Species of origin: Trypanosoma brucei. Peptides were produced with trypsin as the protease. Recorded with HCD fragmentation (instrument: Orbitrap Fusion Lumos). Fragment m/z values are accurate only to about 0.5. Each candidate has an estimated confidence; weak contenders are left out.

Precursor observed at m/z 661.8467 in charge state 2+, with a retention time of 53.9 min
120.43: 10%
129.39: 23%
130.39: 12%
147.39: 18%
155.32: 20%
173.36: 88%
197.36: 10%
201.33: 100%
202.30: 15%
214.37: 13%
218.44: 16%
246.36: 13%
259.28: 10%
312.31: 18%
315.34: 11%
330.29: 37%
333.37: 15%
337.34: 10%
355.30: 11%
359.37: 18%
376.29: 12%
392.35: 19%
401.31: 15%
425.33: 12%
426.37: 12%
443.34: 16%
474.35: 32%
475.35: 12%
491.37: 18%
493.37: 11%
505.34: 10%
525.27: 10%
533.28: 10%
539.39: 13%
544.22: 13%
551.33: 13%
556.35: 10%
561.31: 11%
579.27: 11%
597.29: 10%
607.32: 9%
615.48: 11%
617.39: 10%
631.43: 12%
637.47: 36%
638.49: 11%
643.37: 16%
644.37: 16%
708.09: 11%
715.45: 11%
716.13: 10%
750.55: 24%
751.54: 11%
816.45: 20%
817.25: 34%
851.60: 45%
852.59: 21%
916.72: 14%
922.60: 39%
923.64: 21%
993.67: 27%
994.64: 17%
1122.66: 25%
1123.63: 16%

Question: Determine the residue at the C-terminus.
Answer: K (lysine).

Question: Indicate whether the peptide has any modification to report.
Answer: Nope.

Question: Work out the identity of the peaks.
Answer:
b2	201.33
a2	173.36
y7	851.60
y8	922.60
b3	330.29
y5	637.47
y4	474.35
y9	993.67
y10	1122.66
y6	750.55
y8 iso1	923.64
y7 iso1	852.59
y3	359.37
b3-H2O	312.31
y9 iso1	994.64
y10 iso1	1123.63
b4	401.31
y2	246.36
y7++	426.37
y4 iso1	475.35
y6 iso1	751.54
y5 iso1	638.49

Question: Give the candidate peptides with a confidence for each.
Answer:
1. AEEAATLYDLVK (0.99)

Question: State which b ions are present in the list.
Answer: b2, b3 and b4.

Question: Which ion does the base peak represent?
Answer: The peak at m/z 201.33 is b2: the first 2 residues (AE), charge 1+.